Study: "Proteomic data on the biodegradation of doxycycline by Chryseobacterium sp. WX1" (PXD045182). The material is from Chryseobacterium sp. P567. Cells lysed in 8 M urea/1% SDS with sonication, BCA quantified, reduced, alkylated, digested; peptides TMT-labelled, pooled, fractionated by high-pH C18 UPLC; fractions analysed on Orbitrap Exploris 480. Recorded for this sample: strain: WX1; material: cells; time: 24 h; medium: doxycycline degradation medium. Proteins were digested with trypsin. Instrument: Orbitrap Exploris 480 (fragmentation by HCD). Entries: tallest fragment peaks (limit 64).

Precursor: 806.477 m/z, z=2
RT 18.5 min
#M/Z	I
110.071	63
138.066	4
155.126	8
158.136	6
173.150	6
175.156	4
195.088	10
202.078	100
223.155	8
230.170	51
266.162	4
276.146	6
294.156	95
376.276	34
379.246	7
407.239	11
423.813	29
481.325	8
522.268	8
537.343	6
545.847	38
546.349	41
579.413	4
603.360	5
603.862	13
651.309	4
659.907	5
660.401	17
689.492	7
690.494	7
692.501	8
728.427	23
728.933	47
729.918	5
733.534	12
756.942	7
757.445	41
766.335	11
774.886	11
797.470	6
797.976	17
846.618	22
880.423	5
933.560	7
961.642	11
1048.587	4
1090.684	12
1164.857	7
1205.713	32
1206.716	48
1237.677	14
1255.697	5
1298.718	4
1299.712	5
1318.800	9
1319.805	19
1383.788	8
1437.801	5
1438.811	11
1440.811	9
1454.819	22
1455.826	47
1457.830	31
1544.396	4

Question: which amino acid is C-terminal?
It is lysine (K).

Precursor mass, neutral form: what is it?
1610.939 Da, i.e. (m/z − 1.00728) × 2.

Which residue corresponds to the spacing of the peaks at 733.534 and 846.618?
The interval measures 113.084 and matches leucine or isoleucine (L/I), residue mass 113.084.

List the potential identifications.
VGHIDEDLK(tmt)K(tmt) [near certain, 99%]

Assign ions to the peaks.
b3 294.156 | imm. H 110.071 | whole tag 230.170 | y5++ isotope 546.349 | y5++ 545.847 | y1 376.276 | y6 1205.713 | y8++ 728.427 | y3 846.618 | y2 733.534 | y5 1090.684 | b7 766.335 | b4 407.239 | y4 961.642 | y7 1318.800 | b5 522.268 | a4 379.246 | y9++ 756.942 | b3-H2O 276.146 | prec-H2O++ 797.470 | y7++ 659.907 | y6++ 603.360 | a3 266.162 | b6 651.309